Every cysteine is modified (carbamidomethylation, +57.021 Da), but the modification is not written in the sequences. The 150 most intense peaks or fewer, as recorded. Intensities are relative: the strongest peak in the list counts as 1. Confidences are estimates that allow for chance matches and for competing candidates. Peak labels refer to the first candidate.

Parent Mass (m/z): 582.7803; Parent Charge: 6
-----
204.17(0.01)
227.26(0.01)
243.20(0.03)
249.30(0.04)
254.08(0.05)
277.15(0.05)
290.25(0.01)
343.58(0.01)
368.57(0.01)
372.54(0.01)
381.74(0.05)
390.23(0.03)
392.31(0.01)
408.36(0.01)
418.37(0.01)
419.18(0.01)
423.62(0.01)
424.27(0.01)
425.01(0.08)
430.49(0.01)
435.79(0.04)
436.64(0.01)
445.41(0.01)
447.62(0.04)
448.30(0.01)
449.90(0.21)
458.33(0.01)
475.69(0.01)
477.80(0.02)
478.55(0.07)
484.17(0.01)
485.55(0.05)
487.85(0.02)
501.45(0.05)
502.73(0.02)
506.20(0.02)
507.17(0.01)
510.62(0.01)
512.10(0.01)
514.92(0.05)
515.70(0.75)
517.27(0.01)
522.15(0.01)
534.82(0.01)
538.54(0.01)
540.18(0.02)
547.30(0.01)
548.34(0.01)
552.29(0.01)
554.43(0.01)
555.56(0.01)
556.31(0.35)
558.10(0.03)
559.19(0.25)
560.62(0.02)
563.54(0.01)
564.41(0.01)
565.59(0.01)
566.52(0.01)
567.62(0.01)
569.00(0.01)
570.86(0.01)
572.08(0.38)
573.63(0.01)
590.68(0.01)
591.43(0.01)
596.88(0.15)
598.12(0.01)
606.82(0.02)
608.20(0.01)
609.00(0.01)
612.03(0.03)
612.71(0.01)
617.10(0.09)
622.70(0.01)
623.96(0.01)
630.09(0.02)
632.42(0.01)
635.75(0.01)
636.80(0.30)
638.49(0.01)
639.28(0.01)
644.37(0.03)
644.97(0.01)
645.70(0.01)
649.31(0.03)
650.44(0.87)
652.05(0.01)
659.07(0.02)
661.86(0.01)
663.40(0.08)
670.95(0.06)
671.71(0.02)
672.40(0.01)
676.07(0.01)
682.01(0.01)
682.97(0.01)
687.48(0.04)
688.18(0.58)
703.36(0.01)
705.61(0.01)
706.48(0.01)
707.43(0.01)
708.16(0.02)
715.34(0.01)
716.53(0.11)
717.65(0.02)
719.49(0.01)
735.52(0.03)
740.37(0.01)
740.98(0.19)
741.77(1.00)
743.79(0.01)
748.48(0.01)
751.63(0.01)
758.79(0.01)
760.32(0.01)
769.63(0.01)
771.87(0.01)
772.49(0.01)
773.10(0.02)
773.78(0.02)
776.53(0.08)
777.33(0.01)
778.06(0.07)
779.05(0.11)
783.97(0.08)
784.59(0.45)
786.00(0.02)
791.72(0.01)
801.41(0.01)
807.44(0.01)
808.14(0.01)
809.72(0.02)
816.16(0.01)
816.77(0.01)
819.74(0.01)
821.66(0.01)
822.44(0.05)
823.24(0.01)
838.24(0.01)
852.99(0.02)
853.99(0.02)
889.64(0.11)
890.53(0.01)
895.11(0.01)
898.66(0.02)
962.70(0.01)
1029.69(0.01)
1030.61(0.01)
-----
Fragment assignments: y15^3+ at 559.19, y16^3+ at 596.88, y18^3+ at 688.18, y19^3+ at 740.98, b2 at 254.08, b8^2+ at 449.90, b10^2+ at 572.08, b12^2+ at 716.53, y17^3+ or a6 at 650.44
Proposed peptide: RPHETGGYMLECLCLGNGKGEWTCKPIAEK
Estimated confidence: high, 95%
Other candidates: none in contention
Chemical formula: C149H235N43O46S4; Calculated monoisotopic mass: 3490.6254 Da; Mass error: +3.6 ppm; Intensity explained: 33%; Protein match: Fibronectin (Fn1, P11276); Residues: 157-186; Species: Mus musculus

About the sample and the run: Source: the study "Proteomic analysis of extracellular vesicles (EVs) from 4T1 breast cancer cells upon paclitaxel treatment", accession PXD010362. The sample was obtained from Mus musculus. Experimental condition: strain: 4T1; material: extracellular vesicles; treatment: vehicle (cremophor); time: 72 h; medium: EV-depleted medium with 5% FBS. Spectrometer: LTQ Orbitrap Elite. Fragment masses are of low resolution, good to about 0.5 m/z.